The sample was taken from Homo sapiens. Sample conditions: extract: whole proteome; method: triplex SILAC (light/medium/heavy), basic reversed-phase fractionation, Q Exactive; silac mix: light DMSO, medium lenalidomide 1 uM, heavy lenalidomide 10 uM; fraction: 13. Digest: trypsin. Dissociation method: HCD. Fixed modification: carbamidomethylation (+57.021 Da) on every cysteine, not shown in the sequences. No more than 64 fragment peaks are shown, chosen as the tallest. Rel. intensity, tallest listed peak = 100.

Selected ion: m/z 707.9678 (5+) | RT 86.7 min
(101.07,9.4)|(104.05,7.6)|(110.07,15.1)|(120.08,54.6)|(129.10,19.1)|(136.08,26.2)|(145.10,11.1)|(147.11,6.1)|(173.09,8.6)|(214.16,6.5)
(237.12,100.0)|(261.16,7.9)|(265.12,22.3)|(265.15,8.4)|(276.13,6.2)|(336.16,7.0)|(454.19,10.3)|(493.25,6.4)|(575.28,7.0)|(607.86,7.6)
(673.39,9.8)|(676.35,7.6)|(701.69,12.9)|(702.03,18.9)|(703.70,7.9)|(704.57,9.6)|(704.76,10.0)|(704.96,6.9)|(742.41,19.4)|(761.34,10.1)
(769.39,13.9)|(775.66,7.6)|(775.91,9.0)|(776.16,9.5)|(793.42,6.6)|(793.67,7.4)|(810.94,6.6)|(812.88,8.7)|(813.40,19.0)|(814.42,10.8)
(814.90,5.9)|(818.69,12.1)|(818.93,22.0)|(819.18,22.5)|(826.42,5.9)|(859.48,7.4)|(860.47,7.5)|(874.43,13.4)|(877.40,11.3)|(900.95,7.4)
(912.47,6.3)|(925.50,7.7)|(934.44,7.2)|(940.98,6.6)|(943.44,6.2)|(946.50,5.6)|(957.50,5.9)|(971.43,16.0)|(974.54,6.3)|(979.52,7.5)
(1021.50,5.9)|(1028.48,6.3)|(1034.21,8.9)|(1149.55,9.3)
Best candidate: TYTAYVDLEKDFAAEVVHPGDLKNSVEVALNK
Confidence in the match: 0.90
Also possible: -
Theoretical neutral mass: 3534.7882 Da
Mass error: +4.1 ppm
From protein: Tyrosine--tRNA ligase, cytoplasmic (YARS1, P54577)
Protein positions: 288-319
Organism: Homo sapiens
Measured neutral mass: 3534.803 Da
Assignments:
- 237.12: a2+
- 120.08: immonium F
- 136.08: immonium Y
- 265.12: b2+
- 742.41: y14++
- 129.10: y1-H2O+
- 110.07: immonium H
- 145.10: internal TA-CO
- 704.76: p-NH3^5 iso1
- 673.39: y6+
- 704.57: p-NH3^5
- 173.09: internal TA
- 261.16: y2+
- 607.86: y11++
- 860.47: y16++
- 979.52: y27+++
- 859.48: y8+
- 336.16: internal YTA
- 704.96: p-NH3^5 iso2
- 810.94: y15++
- 974.54: y18++
- 147.11: y1+
- 946.50: y26+++